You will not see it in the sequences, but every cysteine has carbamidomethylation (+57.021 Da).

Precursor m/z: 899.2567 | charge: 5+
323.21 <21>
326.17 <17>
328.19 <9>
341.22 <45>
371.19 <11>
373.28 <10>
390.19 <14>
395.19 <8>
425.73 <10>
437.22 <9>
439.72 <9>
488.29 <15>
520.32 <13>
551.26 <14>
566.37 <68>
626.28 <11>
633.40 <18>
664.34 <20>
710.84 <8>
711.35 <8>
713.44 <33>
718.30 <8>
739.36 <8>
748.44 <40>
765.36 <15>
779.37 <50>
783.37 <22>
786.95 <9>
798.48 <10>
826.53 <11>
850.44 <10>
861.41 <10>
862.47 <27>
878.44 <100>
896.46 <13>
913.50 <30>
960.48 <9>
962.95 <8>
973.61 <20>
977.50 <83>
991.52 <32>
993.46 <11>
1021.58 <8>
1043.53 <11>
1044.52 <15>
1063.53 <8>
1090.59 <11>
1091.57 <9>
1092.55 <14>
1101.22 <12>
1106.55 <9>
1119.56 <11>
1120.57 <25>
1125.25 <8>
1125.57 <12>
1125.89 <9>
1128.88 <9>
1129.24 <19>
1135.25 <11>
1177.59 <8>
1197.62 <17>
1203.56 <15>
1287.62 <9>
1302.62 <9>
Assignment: LGEHNIDVLEGNEQFINAAKIITHPNFN[Deamidated]GNTLDNDIM[Oxidation]LIK
Match confidence: uncertain, 40%
Also possible: LGEHNIDVLEGNEQFINAAKIITHPNFNGN[Deamidated]TLDNDIM[Oxidation]LIK, outside chance, 10%; LGEHNIDVLEGNEQFINAAKIITHPNFNGNTLDNDIM[Oxidation]LIK at M+1, outside chance, 10%; LGEHNIDVLEGNEQFIN[Deamidated]AAKIITHPNFNGNTLDNDIM[Oxidation]LIK, outside chance, 5%
Peak assignments for the leading candidate:
328.19 → IDV internal
373.28 → y3
390.19 → b7++
437.22 → b4
439.72 → b8++
520.32 → y4
551.26 → b5
633.40 → y5
664.34 → b6
710.84 → b13++
739.36 → y13++
779.37 → b7
850.44 → a8
861.41 → b8-NH3
862.47 → y7
878.44 → b8
913.50 → y8-CH4SO
960.48 → y8-NH3
977.50 → y8
991.52 → b9
1090.59 → y9
1101.22 → b30+++
1120.57 → b10
1177.59 → b11

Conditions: The enzyme used for digestion was trypsin. The peptide ions were fragmented by HCD; the mass spectrometer was Q Exactive HF.